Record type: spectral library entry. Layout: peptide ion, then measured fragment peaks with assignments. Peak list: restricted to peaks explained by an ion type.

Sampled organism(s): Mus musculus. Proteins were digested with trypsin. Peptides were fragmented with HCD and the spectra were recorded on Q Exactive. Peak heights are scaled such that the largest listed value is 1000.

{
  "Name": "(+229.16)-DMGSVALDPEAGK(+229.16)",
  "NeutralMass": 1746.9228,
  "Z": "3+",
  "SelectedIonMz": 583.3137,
  "ions": [[102.055, 137, "imm(E)"], [157.133, 176, "internal-AL-CO"], [185.092, 96, "internal-DP-CO"], [185.128, 113, "internal-AL"], [199.107, 460, "internal-PE-CO"], [213.087, 90, "internal-DP"], [227.102, 469, "internal-PE"], [229.118, 88, "internal-LD"], [230.170, 1000, "cleaved tag"], [345.197, 179, "b1"], [365.718, 228, "y5++"], [376.275, 642, "y1"], [433.296, 628, "y2"], [504.333, 914, "y3"], [533.259, 118, "b3"], [592.296, 130, "a4"], [602.278, 214, "b4-H2O"], [615.365, 91, "y4-H2O"], [620.290, 638, "b4"], [633.376, 458, "y4"], [691.363, 187, "a5"], [701.348, 101, "b5-H2O"], [719.358, 592, "b5"], [730.429, 477, "y5"], [790.395, 614, "b6"], [1018.506, 341, "b8"]]
}
Probability: 0.99

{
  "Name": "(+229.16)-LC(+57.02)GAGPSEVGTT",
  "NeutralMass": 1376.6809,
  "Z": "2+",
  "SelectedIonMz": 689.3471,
  "ions": [[102.055, 366, "y1-H2O"], [120.066, 263, "y1"], [157.097, 120, "internal-VG"], [159.076, 349, "internal-GT"], [167.081, 164, "internal-PS-H2O"], [185.092, 469, "internal-PS"], [203.102, 348, "y2-H2O"], [221.113, 177, "y2"], [224.103, 307, "internal-GPS-H2O"], [230.170, 698, "cleaved tag"], [242.113, 447, "internal-GPS"], [260.124, 538, "y3-H2O"], [315.259, 106, "a1"], [343.254, 211, "b1"], [503.284, 188, "b2"], [560.306, 304, "b3"], [603.348, 278, "a4"], [631.343, 860, "b4"], [844.453, 166, "a7"], [854.438, 277, "b7-H2O"], [872.448, 385, "b7"], [973.497, 388, "a8"], [983.480, 117, "b8-H2O"], [1001.491, 1000, "b8"], [1100.560, 114, "b9"]]
}
Probability: 0.99

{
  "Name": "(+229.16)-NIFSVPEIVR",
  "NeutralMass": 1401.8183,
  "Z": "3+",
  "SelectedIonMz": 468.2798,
  "ions": [[120.081, 1000, "imm(F)"], [158.092, 60, "y1-NH3"], [175.119, 365, "y1"], [199.108, 165, "internal-PE-CO"], [227.102, 444, "internal-PE"], [230.170, 239, "cleaved tag"], [257.160, 78, "y2-NH3"], [274.187, 64, "y2"], [307.186, 217, "y5++"], [316.217, 46, "a1"], [340.186, 151, "internal-PEI"], [344.213, 462, "b1"], [370.245, 49, "y3-NH3"], [387.271, 298, "y3"], [429.302, 213, "a2"], [457.297, 620, "b2"], [516.313, 326, "y4"], [576.369, 47, "a3"], [596.338, 51, "y5-NH3"], [604.365, 323, "b3"], [613.366, 747, "y5"], [663.402, 89, "a4"], [673.386, 425, "b4-H2O"], [691.396, 344, "b4"], [799.465, 62, "y7"]]
}
Probability: 0.99

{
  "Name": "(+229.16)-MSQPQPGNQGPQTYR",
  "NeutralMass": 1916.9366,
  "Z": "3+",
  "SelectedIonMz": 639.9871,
  "ions": [[101.071, 77, "imm(Q)"], [155.081, 91, "internal-PG"], [175.119, 452, "y1"], [226.118, 427, "internal-QP"], [230.170, 283, "cleaved tag"], [269.124, 115, "internal-PGN"], [338.182, 68, "y2"], [361.210, 205, "b1"], [430.232, 62, "b2-H2O"], [439.230, 59, "y3"], [448.242, 322, "b2"], [548.305, 286, "a3"], [558.290, 110, "b3-H2O"], [576.300, 1000, "b3"], [664.340, 138, "y5"], [721.361, 205, "y6"], [773.420, 93, "a5"], [801.412, 137, "b5"], [1020.484, 108, "y9"], [1100.507, 77, "y10-NH3"], [1117.536, 436, "y10"]]
}
Probability: 0.99